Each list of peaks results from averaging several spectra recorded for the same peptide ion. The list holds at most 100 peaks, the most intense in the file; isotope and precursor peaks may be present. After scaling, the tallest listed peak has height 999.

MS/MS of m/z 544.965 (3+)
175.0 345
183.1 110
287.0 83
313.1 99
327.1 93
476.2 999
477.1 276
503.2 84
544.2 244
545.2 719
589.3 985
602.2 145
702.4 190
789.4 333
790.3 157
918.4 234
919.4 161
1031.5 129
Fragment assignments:
ion	m/z
y4	476.2
y5	589.3
y6	702.4
y7	789.4
y8	918.4
y9	1031.5
b5	503.2
b6	602.2
y2-17	287.0
y1 or b2	175.0
y4 iso1	477.1
y7 iso1	790.3
y8 iso1	919.4
ID: SSTVQVLESLLATER
Certainty: confident
Modifications: none
Elemental formula: C69H121N19O26
Explained intensity: 77%
Bond coverage: 7 of 14
Residues whose order the peaks leave open: S1-Q5, A12-R15

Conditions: The specimen is from Zea mays. These are HCD spectra. MS2 resolution: low (0.5 m/z tolerance).